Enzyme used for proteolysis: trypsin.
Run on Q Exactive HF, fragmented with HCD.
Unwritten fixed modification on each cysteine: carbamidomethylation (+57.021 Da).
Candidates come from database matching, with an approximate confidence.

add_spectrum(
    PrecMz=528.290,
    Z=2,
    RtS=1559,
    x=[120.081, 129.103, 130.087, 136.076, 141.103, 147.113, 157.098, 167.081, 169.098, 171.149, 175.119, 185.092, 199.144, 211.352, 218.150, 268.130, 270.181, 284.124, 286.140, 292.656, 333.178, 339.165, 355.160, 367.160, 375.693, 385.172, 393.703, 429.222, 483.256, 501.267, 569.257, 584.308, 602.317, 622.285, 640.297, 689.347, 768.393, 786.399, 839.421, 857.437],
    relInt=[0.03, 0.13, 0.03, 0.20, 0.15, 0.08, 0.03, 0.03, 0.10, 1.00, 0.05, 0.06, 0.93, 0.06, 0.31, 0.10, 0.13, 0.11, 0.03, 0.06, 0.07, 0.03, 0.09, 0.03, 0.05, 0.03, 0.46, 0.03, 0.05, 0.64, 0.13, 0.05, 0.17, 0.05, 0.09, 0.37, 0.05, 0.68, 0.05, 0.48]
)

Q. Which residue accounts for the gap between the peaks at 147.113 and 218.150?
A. Between the peaks lies a gap of 71.037, matching alanine (A), for which the residue mass is 71.037.

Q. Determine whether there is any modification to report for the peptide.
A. None to report.

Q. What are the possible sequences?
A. {"VVAPSTPADAK": "99%"}

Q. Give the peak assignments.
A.
129.103 → y1-H2O
130.087 → y1-NH3
141.103 → internal-AP-CO
147.113 → y1
157.098 → internal-PS-CO
167.081 → internal-PS-H2O
169.098 → internal-AP
171.149 → a2
185.092 → internal-PS
199.144 → b2
218.150 → y2
268.130 → internal-PST-H2O
270.181 → b3
284.124 → internal-PAD
286.140 → internal-PST
292.656 → y6-H2O++
333.178 → y3
355.160 → internal-PADA
385.172 → internal-TPAD
393.703 → y8++
429.222 → y9++
483.256 → y5-H2O
501.267 → y5
569.257 → internal-PSTPAD
584.308 → y6-H2O
602.317 → y6
689.347 → y7
768.393 → y8-H2O
786.399 → y8
839.421 → y9-H2O
857.437 → y9

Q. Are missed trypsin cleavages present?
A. None present.

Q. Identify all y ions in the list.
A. y1, y2, y3, y5, y6, y7, y8 and y9.